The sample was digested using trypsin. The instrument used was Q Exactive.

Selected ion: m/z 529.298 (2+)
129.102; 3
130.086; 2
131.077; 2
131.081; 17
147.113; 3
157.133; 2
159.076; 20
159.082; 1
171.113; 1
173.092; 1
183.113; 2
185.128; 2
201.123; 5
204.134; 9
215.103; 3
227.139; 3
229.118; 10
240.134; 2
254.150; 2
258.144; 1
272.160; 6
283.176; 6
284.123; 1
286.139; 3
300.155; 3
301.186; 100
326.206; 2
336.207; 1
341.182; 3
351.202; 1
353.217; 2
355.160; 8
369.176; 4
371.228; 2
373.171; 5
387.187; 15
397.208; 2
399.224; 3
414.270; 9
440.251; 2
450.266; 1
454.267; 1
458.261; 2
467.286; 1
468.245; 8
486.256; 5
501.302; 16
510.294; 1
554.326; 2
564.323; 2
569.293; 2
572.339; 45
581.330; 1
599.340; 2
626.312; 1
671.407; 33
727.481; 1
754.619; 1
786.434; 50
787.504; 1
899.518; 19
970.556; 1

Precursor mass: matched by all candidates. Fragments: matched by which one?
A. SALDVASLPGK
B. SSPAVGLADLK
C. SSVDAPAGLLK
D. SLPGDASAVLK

A, peptide SALDVASLPGK. How many b and y ions does each candidate match? 16 for A, 2 for B, 2 for C and 3 for D.

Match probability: 99%
Labelled peaks: [(129.10, "y1-H2O+"), (130.09, "y1-NH3+"), (131.08, "a2+"), (147.11, "y1+"), (157.13, "int AL-CO"), (159.08, "b2+"), (171.11, "int VA"), (183.11, "int SL-H2O"), (185.13, "int AL"), (201.12, "int SL"), (204.13, "y2+"), (215.10, "int DV"), (229.12, "int LD"), (240.13, "int VAS-H2O"), (254.15, "b3-H2O+"), (258.14, "int VAS"), (272.16, "b3+"), (283.18, "y3-H2O+"), (286.14, "int DVA"), (300.16, "int ALD"), (301.19, "y3+"), (336.21, "y7++"), (369.18, "b4-H2O+"), (371.23, "int VASL"), (373.17, "int DVAS"), (387.19, "b4+"), (399.22, "int ALDV"), (414.27, "y4+"), (450.27, "y9++"), (458.26, "a5+"), (468.25, "b5-H2O+"), (486.26, "b5+"), (501.30, "y5+"), (554.33, "y6-H2O+"), (572.34, "y6+"), (626.31, "b7-H2O+"), (671.41, "y7+"), (786.43, "y8+"), (899.52, "y9+"), (970.56, "y10+")]